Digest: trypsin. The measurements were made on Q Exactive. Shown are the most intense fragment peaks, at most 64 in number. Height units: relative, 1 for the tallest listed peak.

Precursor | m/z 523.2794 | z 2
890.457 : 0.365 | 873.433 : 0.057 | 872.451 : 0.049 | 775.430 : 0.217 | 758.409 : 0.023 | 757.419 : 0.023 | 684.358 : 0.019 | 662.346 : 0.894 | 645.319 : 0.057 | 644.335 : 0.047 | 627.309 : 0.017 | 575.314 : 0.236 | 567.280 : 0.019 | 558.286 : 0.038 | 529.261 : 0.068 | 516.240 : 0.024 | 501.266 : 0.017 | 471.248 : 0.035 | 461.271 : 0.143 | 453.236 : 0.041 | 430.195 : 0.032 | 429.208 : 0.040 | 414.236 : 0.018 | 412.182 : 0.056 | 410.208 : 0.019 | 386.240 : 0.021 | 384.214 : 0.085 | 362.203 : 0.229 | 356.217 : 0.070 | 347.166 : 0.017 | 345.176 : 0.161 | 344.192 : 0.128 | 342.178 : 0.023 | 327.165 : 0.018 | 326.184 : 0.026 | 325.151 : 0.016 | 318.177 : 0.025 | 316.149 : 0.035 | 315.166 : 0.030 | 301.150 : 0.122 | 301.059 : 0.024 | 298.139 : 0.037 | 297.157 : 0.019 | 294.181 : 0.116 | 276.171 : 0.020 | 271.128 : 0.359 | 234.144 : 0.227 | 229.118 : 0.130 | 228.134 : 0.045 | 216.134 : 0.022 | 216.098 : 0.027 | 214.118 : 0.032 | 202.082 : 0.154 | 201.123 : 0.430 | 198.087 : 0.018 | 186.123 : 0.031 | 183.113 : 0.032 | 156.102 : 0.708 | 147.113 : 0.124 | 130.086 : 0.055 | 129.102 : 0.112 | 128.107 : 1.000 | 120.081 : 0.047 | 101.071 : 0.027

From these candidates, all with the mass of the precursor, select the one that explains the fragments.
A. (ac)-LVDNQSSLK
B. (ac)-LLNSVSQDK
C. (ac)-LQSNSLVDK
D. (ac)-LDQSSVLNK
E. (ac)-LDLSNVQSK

(ac)-LDLSNVQSK (E). b and y ions matched in the spectrum: 3 for A, 3 for B, 3 for C, 5 for D and 13 for E.

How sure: 90%
Matched peaks: y1 (147.113); y2 (234.144); y3 (362.203); y4 (461.271); y5 (575.314); y6 (662.346); y7 (775.430); y8 (890.457); b1 (156.102); b2 (271.128); b3 (384.214); b4 (471.248); b6 (684.358); y1-H2O (129.102); y1-NH3 (130.086); y2-H2O (216.134); y3-H2O (344.192); y3-NH3 (345.176); y5-NH3 (558.286); y6-H2O (644.335); y6-NH3 (645.319); y7-H2O (757.419); y7-NH3 (758.409); y8-H2O (872.451); y8-NH3 (873.433); b4-H2O (453.236); b5-H2O (567.280); a1 (128.107); a3 (356.217); internal-LS-H2O (183.113); internal-NV-CO (186.123); internal-QS-H2O (198.087); internal-LS (201.123); internal-SN (202.082); internal-NV (214.118); internal-QS (216.098); internal-VQ (228.134); internal-DL (229.118); internal-LSN-H2O (297.157); internal-DLS-H2O (298.139); internal-SNV (301.150); internal-LSN (315.166); internal-DLS (316.149); internal-NVQ (342.178); internal-LSNV (414.236); internal-SNVQ (429.208); internal-DLSN (430.195); immonium Q (101.071)